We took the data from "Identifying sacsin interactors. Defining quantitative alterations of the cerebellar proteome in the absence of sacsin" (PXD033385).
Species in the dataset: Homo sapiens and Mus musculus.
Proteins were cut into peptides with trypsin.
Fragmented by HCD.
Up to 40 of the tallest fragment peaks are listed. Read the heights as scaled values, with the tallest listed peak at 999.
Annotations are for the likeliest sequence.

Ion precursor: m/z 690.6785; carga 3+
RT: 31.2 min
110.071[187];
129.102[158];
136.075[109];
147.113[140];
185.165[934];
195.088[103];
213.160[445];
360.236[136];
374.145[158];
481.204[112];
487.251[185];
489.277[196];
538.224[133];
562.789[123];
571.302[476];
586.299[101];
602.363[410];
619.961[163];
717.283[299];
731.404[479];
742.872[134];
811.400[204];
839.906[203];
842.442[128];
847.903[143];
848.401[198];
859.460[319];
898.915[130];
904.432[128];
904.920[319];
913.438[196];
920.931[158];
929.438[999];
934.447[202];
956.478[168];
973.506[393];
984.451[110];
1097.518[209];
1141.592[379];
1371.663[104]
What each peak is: 147.113 [y1]; 360.236 [y3]; 489.277 [y4]; 602.363 [y5]; 731.404 [y6]; 859.460 [y7]; 973.506 [y8]; 487.251 [y8^2]; 1141.592 [y10]; 571.302 [y10^2]; 1371.663 [y12]; 742.872 [y13^2]; 847.903 [y15^2]; 619.961 [y16^3]; 213.160 [b2]; 586.299 [b5]; 929.438 [b8]; 1097.518 [b10]; 129.102 [y1-18]; 842.442 [y7-17]; 956.478 [y8-17]; 562.789 [y10-17^2]; 920.931 [y16-17^2]; 185.165 [a2]; 374.145 [int(YGH[+15.9949])]; 110.071 [imm(H)]; 136.075 [imm(Y)]; 848.401 [y15^2 iso1]
Best candidate: IVYGH[+15.9949]LDDPANQEIERGK
Confidence: toss-up, 45%
Precursor neutral mass: 2069.014 Da